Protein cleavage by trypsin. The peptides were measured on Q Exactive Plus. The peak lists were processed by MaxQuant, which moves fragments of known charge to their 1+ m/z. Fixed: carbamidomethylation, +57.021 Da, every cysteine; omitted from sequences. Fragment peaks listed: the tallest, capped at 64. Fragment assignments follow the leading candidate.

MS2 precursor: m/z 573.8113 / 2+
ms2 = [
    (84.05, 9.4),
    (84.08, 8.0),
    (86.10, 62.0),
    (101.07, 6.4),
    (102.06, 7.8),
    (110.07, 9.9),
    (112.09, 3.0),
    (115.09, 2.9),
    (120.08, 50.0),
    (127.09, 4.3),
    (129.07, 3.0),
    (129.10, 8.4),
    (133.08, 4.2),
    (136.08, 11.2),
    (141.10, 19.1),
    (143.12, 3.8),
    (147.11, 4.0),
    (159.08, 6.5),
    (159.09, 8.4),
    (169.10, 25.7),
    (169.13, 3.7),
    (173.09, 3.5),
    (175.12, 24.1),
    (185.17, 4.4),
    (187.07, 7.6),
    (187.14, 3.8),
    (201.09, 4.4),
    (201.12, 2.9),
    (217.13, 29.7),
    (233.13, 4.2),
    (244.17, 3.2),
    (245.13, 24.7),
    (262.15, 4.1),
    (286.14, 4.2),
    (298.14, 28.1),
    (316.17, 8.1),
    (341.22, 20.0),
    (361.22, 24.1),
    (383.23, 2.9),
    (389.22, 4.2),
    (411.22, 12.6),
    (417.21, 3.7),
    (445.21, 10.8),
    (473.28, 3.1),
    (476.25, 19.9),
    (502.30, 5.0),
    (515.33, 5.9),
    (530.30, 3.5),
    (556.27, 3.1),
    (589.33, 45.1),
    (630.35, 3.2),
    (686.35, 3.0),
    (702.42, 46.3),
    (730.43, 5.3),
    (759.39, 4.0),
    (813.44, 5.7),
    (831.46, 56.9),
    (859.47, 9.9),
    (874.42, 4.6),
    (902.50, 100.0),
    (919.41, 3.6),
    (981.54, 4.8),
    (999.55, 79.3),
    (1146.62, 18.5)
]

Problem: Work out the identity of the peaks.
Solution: {"175.12": "y1", "262.15": "y2", "361.22": "y3", "476.25": "y4", "589.33": "y5", "702.42": "y6", "831.46": "y7", "902.50": "y8", "999.55": "y9", "245.13": "b2", "316.17": "b3", "445.21": "b4", "813.44": "y7-18", "981.54": "y9-18", "217.13": "a2", "417.21": "a4", "1146.62": "p", "141.10": "PA-28 internal", "169.10": "PA internal", "173.09": "AE-28 internal", "201.09": "AE internal", "298.14": "PAE internal", "411.22": "PAEI internal", "84.05": "imm. E-18", "86.10": "imm. L/I", "102.06": "imm. E", "112.09": "imm. R-17", "120.08": "imm. F"}

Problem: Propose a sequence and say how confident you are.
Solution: FPAEIIDVSR, 99%